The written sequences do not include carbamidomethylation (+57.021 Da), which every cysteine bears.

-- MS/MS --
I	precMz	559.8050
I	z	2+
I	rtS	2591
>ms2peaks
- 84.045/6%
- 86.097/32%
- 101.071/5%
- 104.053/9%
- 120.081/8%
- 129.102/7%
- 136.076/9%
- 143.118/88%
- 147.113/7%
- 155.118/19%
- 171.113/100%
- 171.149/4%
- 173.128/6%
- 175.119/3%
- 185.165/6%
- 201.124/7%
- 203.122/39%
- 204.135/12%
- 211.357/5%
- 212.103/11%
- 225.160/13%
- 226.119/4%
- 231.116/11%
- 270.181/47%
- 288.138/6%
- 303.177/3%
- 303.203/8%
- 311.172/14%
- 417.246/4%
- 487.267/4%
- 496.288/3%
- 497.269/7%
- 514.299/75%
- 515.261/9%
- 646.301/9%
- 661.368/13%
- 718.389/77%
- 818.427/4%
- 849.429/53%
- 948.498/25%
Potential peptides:
1) AVVMGFPNVGK, probability 0.99
Modifications: none | Theoretical neutral mass: 1117.5954 Da | Precursor error: +0.0 ppm | Bond coverage: 9 of 10 | Protein: Ribosome biogenesis GTPase A (slr0267, P73885) | Protein's organism: Synechocystis sp. | Order not shown by the fragments: A1-V2
Peak annotations:
mz,ion
171.113,b2
143.118,a2
718.389,y7
514.299,y5
849.429,y8
270.181,b3
203.122,VM-CO internal
948.498,y9
311.172,PNV internal
661.368,y6
204.135,y2
212.103,PN internal
231.116,VM internal
104.053,M immonium
303.203,y3
120.081,F immonium
147.113,y1
497.269,y5-NH3
129.102,y1-H2O
288.138,VMG internal
417.246,y4

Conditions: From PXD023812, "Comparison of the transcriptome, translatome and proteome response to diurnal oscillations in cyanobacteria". The sample under study is from Synechocystis sp. PCC 6803 substr. GT-I. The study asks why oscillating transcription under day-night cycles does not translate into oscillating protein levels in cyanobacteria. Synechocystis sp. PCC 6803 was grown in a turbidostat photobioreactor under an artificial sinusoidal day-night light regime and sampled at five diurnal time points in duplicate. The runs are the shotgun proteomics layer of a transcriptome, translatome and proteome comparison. The sample: strain: PCC 6803 substrain GT-I; material: cells; medium: BG-11; setting: turbidostat photobioreactor, artificial day-night light regime, 7% CO2. Digestion enzyme: trypsin. The instrument in this experiment was Q Exactive HF; ions were fragmented by HCD.